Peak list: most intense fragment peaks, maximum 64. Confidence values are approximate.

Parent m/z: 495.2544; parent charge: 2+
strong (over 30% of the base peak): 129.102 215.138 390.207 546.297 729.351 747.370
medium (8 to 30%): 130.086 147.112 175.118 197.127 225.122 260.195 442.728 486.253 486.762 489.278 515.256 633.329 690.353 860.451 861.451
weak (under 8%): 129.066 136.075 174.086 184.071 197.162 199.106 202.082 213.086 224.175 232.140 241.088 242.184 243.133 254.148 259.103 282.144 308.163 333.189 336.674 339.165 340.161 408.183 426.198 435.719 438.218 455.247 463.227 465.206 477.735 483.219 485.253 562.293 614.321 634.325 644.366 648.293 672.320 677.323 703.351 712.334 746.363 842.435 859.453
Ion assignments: 175.118 (y1), 232.140 (y2), 333.189 (y3), 390.207 (y4), 489.278 (y5), 546.297 (y6), 633.329 (y7), 690.353 (y8), 747.370 (y9), 860.451 (y10), 243.133 (b2), 308.163 (y7-H2O^2), 336.674 (y8-H2O^2), 729.351 (y9-H2O), 842.435 (y10-H2O), 225.122 (b2-H2O), 282.144 (b3-H2O), 339.165 (b4-H2O), 426.198 (b5-H2O), 483.219 (b6-H2O), 215.138 (a2), 486.253 (precursor-H2O^2), 184.071 (internal GGS-H2O), 202.082 (internal GGS), 259.103 (internal GGSG)
Candidate: ELGGSGVGTGR
Confidence: near certain
Mods: none
Elemental formula: C39H68N14O16
Monoisotopic mass: 988.4938 Da
Precursor mass error: +0.5 ppm
Matched intensity: 60%
Bond coverage: 10 of 10
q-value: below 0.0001
Protein: Ubiquitin carboxyl-terminal hydrolase 47 (CELE_T05H10.1, Q22240)
Organism: Caenorhabditis elegans
Order not fixed by the main ion series: none

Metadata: Sample source (organism): Caenorhabditis elegans. The protein sample was treated with trypsin for digestion. Instrument and fragmentation method: Orbitrap Exploris 480, HCD.